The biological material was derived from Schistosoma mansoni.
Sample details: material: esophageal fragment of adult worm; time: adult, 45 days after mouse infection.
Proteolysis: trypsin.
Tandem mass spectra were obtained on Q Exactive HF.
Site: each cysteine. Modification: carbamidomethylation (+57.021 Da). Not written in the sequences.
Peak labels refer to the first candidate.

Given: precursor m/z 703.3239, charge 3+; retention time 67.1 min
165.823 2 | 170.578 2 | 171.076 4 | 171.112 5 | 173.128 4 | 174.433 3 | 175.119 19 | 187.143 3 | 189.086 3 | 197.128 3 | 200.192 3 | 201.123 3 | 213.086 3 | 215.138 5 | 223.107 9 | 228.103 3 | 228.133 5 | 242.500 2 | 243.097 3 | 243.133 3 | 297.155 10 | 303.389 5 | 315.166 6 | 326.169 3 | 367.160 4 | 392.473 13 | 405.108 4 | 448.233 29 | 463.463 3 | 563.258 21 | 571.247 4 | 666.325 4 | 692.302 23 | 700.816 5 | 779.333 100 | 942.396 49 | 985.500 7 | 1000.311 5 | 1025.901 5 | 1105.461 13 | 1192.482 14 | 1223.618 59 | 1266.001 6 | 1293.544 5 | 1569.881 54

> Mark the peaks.
171.076 is TS-H2O internal, 171.112 is b2, 175.119 is y1, 187.143 is IT-CO internal, 189.086 is TS internal, 197.128 is IT-H2O internal, 215.138 is IT internal, 243.133 is EI internal, 405.108 is EDC internal, 448.233 is y3, 563.258 is y4, 692.302 is y5, 779.333 is y6, 942.396 is y7, 985.500 is b10-H2O, 1105.461 is y8, 1192.482 is y9, 1293.544 is y10

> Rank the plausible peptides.
LGFGPTEITSYYSEDCIR (0.99)